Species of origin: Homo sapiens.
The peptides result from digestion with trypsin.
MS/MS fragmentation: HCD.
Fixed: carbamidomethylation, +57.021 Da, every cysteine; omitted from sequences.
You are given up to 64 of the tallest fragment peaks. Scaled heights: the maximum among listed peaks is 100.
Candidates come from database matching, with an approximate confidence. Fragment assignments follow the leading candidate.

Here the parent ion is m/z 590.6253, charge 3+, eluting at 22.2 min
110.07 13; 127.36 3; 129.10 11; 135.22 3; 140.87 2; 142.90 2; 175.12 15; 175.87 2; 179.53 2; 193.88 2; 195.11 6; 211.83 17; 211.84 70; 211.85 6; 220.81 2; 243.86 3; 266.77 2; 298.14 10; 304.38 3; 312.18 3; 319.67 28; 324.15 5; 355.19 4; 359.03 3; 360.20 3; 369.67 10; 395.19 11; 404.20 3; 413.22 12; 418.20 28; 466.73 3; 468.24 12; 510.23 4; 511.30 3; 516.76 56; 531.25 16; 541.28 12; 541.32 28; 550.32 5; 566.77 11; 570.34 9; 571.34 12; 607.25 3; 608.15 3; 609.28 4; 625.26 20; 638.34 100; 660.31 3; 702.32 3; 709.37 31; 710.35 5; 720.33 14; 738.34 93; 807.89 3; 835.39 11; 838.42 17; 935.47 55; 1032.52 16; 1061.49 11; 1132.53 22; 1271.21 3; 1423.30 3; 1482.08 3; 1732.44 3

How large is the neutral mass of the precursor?
The m/z less the proton mass (1.00728), all multiplied by 3, is 1768.854 Da.

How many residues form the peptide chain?
Residue count: 15.

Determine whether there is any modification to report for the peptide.
The answer is no.

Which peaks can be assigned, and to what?
y_1+ (175.12); y_2+ (312.18); y_3+ (413.22); y_4+ (541.28); y_5+ (638.34); y_5++ (319.67); y_6+ (709.37); y_6++ (355.19); y_7+ (838.42); y_8+ (935.47); y_8++ (468.24); y_9+ (1032.52); y_9++ (516.76); b_4+ (510.23); b_5+ (625.26); b_6+ (738.34); b_6++ (369.67); b_7+ (835.39); b_7++ (418.20); b_8++ (466.73); b_9+ (1061.49); b_9++ (531.25); b_10+ (1132.53); b_10++ (566.77); b_5-H2O+ (607.25); b_6-H2O+ (720.33); a_6+ (710.35); internal PP (195.11); internal PEA (298.14); internal PPE (324.15); internal PPEA (395.19); H immonium (110.07)

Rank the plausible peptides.
KEDHDLPPEAPQTHR, confident, 99%

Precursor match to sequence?
The error is +2.7 ppm, given a calculated m/z of 590.6237.

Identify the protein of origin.
Autism susceptibility gene 2 protein (AUTS2, Q8WXX7), residues 987 to 1001.

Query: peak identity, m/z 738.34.
Ion: b_6+. m/z: 738.34. Corresponds to the first 6 residues (KEDHDL), charge 1+.

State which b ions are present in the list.
b4, b5, b6, b7, b8, b9 and b10.